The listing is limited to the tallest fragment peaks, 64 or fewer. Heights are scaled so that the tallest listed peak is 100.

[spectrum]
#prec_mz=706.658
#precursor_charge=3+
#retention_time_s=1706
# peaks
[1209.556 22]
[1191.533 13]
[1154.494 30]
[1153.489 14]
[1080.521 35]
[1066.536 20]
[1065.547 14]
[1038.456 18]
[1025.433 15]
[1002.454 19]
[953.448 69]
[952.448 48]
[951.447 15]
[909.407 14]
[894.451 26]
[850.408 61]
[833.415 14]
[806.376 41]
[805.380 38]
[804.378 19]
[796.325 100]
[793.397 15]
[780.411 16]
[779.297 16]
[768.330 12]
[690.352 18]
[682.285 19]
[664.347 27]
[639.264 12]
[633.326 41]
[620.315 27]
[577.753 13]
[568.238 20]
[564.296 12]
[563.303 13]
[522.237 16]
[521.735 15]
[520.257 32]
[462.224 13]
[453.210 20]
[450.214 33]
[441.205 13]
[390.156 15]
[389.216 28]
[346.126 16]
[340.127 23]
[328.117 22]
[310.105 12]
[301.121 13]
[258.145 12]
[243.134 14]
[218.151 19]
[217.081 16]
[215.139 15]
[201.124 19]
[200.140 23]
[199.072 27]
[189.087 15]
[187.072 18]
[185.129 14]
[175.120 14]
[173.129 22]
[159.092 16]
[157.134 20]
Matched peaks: 796.33 -> b7, 1080.52 -> y9, 520.26 -> y4, 389.22 -> y3, 894.45 -> y7, 340.13 -> b3, 1209.56 -> y10, 453.21 -> b4, 568.24 -> b5, 682.29 -> b6, 1038.46 -> b9, 780.41 -> y6, 779.30 -> b7-NH3, 390.16 -> b7-NH3 2+, 909.41 -> b8, 258.15 -> y2-NH3, 768.33 -> a7
Candidates:
1. DSHIDNNIEGENFLMNQK, 0.99
Modifications: none
Elemental formula: C88H136N26O33S
Monoisotopic mass: 2116.9484 Da
Matched intensity: 30%
Cleavages seen: 11 of 17
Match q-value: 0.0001
Neutral mass: 2116.952 Da
Residues the ladder does not order: D1-H3, G10-E11, F13-L14, N16-K18
Looks chimeric with: ESELFDNIEDAK (2+, m/z 705.33): 217.08 -> b2, 218.15 -> y2, 346.13 -> b3, 462.22 -> y4, 804.38 -> y7, 951.45 -> y8

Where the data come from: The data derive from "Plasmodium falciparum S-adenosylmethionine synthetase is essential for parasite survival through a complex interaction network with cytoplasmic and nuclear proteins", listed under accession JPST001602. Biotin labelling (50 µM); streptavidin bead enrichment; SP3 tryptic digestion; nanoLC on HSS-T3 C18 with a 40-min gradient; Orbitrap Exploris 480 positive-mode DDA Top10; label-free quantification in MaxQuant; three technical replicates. Recorded for this sample: organism: Plasmodium falciparum; strain: NF54; extract: streptavidin pull-down of biotinylated proteins; method: nanoLC-MS/MS Orbitrap Exploris 480 DDA positive mode. Peptides were generated by digestion with trypsin. Fragmentation: HCD.